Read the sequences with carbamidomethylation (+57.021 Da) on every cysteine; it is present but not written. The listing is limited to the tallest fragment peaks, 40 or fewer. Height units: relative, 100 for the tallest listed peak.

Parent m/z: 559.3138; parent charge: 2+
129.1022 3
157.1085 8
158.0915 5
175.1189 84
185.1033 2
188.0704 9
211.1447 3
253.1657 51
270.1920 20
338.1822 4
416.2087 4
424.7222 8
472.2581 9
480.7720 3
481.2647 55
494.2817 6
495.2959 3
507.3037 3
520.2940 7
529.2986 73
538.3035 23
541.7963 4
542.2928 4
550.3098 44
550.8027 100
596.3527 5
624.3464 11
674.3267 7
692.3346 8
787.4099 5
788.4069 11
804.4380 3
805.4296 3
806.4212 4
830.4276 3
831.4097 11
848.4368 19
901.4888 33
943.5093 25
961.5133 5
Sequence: LRPQEYRR
Probability correct: 98%
Modified residues: none
Elemental formula: C48H80N18O13
Calculated mass: 1116.6152 Da
Precursor mass error: -1.9 ppm
Backbone bonds with an ion: 4 of 7
Cleavage: one end was not made by the enzyme
Stretches of unproven order: L1-R2, P3-E5
Annotated peaks:
- y1-H2O, 157.1085
- y1-NH3, 158.0915
- y1, 175.1189
- b2-NH3, 253.1657
- b2, 270.1920
- y6-NH3 2+, 416.2087
- y6 2+, 424.7222
- b7 2+, 472.2581
- y3, 494.2817
- p-H2O 2+, 550.3098
- p-NH3 2+, 550.8027
- a5, 596.3527
- b5, 624.3464
- internal-PQEYR, 674.3267
- b6, 787.4099
- y6-H2O, 830.4276
- y6-NH3, 831.4097
- y6, 848.4368
- b7, 943.5093

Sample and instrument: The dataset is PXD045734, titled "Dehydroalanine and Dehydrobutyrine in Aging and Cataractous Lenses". The sample analysed here came from Homo sapiens. Proteins were proteolysed with trypsin. Mass spectrometer: Q Exactive. Fragmentation method: HCD.